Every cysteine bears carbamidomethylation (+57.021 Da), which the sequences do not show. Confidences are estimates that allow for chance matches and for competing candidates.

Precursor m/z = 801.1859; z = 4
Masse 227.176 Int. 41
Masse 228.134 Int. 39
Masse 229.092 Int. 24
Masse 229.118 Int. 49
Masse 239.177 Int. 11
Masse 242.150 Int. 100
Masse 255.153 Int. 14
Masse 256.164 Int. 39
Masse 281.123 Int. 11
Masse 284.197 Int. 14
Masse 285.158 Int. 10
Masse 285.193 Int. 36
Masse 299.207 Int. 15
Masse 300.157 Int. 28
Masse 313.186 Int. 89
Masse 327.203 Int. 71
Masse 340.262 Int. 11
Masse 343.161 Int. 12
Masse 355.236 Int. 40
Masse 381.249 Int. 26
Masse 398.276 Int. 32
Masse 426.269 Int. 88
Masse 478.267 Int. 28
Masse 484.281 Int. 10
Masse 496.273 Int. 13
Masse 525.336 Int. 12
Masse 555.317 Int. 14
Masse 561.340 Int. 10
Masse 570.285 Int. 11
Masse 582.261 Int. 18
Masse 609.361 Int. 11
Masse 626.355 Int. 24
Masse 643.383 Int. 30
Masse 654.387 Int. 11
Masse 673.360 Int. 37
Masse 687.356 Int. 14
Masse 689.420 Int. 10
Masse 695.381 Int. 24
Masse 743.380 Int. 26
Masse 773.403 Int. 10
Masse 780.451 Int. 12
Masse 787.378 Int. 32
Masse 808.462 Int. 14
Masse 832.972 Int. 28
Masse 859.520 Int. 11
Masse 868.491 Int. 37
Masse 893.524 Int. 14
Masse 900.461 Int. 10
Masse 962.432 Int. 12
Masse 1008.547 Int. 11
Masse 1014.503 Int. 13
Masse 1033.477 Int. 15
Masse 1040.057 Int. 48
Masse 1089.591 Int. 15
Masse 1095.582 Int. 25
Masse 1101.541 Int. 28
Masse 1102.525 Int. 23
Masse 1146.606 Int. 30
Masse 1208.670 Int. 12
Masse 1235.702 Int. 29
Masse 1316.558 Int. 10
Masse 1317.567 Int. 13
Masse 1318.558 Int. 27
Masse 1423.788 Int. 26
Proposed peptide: VAAALVEAANNVDDLAGALSKLSDLHAQK[Formyl]LR
Est. probability: 85%
Mods: formylation on K29 | Elemental formula: C138H233N41O46 | Precursor mass error: -0.3 ppm | Matched intensity: 52% | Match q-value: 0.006 | Order taken from the database: V1-A3, A8-N10, D13-L15, G17-L19, S20-K21, A27-R31
Ion assignments: b3 = 242.150 | b4 = 313.186 | b5 = 426.269 | internal AAAL = 327.203 | y19++ = 1040.057 | internal AAL = 256.164 | y16++ = 868.491 | a4 = 285.193 | a5 = 398.276 | y21++ = 1146.606 | y5 = 643.383 | y15++ = 832.972 | y12 = 1423.788 | y9 = 1095.582 | y5-NH3 = 626.355 | y20++ = 1089.591 | y4-NH3 = 555.317 | internal ALV = 284.197 | y7 = 893.524 | y8-NH3++ = 496.273 | y10 = 1208.670 | b6 = 525.336 | y6 = 780.451 | b7 = 654.387 | y8 = 1008.547

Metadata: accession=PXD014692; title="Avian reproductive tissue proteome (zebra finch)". Source organism: Taeniopygia guttata. Experimental condition: run type: fraction series; extract: RIPA buffer protein extract, SDS-PAGE in-gel tryptic digest. The sample was digested using trypsin. The instrument was Q Exactive, and the fragmentation method was HCD.